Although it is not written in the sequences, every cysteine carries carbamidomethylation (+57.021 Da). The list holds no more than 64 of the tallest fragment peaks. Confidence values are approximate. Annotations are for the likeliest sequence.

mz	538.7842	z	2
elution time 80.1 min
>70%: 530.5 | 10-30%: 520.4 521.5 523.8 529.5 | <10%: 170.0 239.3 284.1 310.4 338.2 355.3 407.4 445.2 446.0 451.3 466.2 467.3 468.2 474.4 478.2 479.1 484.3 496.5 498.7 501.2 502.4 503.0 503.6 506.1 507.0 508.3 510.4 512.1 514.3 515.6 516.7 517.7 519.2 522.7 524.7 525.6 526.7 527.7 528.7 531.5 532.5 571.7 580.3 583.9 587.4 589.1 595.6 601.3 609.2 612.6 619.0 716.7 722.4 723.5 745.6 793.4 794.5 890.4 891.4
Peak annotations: b2 (284.1); y4 (478.2); prec-H2O++ (529.5); y5 (609.2); y6 (722.4); y6 M+1 (723.5); y7 (793.4); y7 M+1 (794.5); y8 (890.4); y8 M+1 (891.4)
Peptide: WPAIMAPYK [99%]
Mods: none; Molecular formula: C53H77N11O11S; Calculated mass: 1075.5525 Da; Bond coverage: 5 of 8; Protein's organism: Saccharomyces cerevisiae

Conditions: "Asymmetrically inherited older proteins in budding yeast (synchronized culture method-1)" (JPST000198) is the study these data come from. organism=Saccharomyces cerevisiae. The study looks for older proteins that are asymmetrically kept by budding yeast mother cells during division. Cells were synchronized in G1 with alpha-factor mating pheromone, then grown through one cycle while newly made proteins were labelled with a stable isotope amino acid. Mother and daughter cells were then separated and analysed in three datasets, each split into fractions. Sample details: material: daughter cells; treatment: alpha-factor synchronization; time: one cell cycle after G1 release; fraction: fraction 22. For digestion, trypsin was used. Mass spectrometer: LTQ Orbitrap. Fragments were measured at unit resolution, so match them within 0.5 m/z.